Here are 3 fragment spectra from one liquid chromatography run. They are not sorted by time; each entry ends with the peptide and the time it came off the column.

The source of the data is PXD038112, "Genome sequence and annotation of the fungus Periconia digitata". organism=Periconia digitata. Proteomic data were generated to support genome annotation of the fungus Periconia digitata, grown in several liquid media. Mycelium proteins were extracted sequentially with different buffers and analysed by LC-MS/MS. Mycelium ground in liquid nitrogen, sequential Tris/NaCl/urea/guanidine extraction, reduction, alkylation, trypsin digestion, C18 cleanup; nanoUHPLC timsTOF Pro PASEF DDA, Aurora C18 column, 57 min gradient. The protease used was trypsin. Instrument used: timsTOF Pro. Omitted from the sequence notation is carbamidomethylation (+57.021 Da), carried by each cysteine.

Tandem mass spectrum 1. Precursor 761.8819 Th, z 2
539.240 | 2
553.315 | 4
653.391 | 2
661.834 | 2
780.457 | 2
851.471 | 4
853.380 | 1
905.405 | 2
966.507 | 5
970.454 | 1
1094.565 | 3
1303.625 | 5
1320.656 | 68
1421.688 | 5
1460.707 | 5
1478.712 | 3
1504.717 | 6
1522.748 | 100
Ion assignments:
y4: 553.315
y6 +QV: 780.457
y7 +A: 851.471
y8 +D: 966.507
y9 +Q: 1094.565
y11 +PE: 1320.656
y12 +T: 1421.688
b9: 970.454
y11-NH3: 1303.625
b5-H2O: 539.240
b8-H2O: 853.380
p: 1522.748
Likeliest peptide: TTPEQDAQVHQLR 99%
Eluted at 10.8 min

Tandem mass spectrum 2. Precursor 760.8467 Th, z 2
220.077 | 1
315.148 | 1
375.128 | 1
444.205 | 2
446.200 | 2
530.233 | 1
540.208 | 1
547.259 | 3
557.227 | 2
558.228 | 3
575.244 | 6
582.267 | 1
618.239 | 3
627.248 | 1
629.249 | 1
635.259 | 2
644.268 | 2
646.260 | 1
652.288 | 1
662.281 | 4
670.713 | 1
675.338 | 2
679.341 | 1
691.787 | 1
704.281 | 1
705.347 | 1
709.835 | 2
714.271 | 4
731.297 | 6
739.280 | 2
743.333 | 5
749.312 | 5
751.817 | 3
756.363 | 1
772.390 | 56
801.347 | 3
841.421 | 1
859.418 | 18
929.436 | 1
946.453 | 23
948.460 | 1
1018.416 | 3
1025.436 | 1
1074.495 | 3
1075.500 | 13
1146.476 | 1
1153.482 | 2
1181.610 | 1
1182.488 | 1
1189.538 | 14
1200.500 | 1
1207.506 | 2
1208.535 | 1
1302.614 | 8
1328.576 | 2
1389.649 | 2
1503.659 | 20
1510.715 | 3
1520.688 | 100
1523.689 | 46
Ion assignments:
y6: 675.338
y7 +P: 772.390
y8 +S: 859.418
y9 +S: 946.453
y10 +E: 1075.500
y11 +N: 1189.538
y12 +L: 1302.614
y13 +S: 1389.649
b4: 446.200
b5 +E: 575.244
b6 +S: 662.281
b7 +S: 749.312
b10 +PGD: 1018.416
b11 +Q: 1146.476
y8-H2O: 841.421
y9-NH3: 929.436
b5-H2O: 557.227
b5-NH3: 558.228
b6-H2O: 644.268
b7-H2O: 731.297
b13-H2O: 1328.576
p: 1520.688
int. SLNE: 444.205
Likeliest peptide: MSLNESSPGDQSLR 99%
Eluted at 18.5 min

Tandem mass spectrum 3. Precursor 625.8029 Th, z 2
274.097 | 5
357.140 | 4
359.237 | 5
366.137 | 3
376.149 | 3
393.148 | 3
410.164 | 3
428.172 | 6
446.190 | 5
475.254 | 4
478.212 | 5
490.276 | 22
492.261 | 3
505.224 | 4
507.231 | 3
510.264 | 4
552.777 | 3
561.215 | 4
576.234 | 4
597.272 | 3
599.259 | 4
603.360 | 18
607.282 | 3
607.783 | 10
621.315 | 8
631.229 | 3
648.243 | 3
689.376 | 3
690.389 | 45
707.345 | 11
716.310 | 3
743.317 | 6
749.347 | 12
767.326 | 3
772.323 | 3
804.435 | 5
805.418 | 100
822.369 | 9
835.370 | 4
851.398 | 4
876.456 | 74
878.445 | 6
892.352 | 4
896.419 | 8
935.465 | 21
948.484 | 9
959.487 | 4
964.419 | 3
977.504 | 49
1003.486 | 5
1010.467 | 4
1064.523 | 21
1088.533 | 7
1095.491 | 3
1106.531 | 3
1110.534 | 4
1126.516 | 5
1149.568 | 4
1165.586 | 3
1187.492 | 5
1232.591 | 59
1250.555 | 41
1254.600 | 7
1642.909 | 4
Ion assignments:
y3 +ALR: 359.237
y4 +M: 490.276
y5 +L: 603.360
y6 +S: 690.389
y7 +D: 805.418
y8 +A: 876.456
y9 +T: 977.504
y10 +E: 1106.531
b3 +SGE: 274.097
b5 +TA: 446.190
b6 +D: 561.215
b7 +S: 648.243
b9 +LM: 892.352
y9-H2O: 959.487
y10-H2O: 1088.533
b4-H2O: 357.140
b5-H2O: 428.172
b8-H2O: 743.317
Likeliest peptide: SGETADSLMALR 99%
Eluted at 26.7 min